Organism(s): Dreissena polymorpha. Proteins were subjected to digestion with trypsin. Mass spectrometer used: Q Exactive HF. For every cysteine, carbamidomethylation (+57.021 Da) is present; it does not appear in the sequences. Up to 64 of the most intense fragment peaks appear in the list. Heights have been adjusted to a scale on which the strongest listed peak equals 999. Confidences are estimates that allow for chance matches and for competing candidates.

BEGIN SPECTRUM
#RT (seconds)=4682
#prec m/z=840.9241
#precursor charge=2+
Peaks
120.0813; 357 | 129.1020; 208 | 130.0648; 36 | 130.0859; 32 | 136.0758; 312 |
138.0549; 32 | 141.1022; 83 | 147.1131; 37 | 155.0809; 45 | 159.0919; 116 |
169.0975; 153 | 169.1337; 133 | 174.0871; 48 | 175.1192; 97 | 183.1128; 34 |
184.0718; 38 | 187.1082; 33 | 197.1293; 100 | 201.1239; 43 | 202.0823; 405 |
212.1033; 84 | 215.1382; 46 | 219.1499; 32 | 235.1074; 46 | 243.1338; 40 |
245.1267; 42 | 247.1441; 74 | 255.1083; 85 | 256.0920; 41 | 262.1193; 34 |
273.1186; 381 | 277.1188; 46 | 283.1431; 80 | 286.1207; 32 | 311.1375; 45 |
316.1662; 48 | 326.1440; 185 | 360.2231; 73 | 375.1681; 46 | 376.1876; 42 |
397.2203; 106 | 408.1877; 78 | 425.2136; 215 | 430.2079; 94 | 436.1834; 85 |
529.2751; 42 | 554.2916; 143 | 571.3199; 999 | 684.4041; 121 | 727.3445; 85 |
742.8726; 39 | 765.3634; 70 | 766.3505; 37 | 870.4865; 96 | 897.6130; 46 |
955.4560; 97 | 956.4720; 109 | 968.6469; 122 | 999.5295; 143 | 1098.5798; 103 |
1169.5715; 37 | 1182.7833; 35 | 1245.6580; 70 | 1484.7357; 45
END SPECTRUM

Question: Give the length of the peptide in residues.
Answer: The peptide is 14 residues long.

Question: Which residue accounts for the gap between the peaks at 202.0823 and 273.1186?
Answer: Observed 71.0363, residue mass 71.0371, matched to alanine (A).

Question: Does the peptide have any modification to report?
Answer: No modifications to list.

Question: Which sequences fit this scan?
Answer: NSAYFVEWIPNNVK (0.99)

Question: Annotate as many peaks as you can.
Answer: imm(F) = 120.08; y1-H2O = 129.10; y1-NH3 = 130.09; imm(Y) = 136.08; y1 = 147.11; imm(W) = 159.09; a2 = 174.09; b2-H2O = 184.07; b2 = 202.08; internal-PN = 212.10; internal-FV-CO = 219.15; internal-AY = 235.11; a3 = 245.13; internal-FV = 247.14; b3-H2O = 255.11; b3-NH3 = 256.09; b3 = 273.12; internal-YF-CO = 283.14; internal-YF = 311.14; internal-PNN = 326.14; y3 = 360.22; internal-FVE = 376.19; internal-WIP = 397.22; a4 = 408.19; internal-PNNV = 425.21; b4 = 436.18; y5-NH3 = 554.29; y5 = 571.32; y6 = 684.40; y7 = 870.49; y8 = 999.53; y9 = 1098.58; y10 = 1245.66

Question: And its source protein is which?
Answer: Tubulin beta chain (DPMN_082856, A0A9D3Y8V0), residues 337 to 350.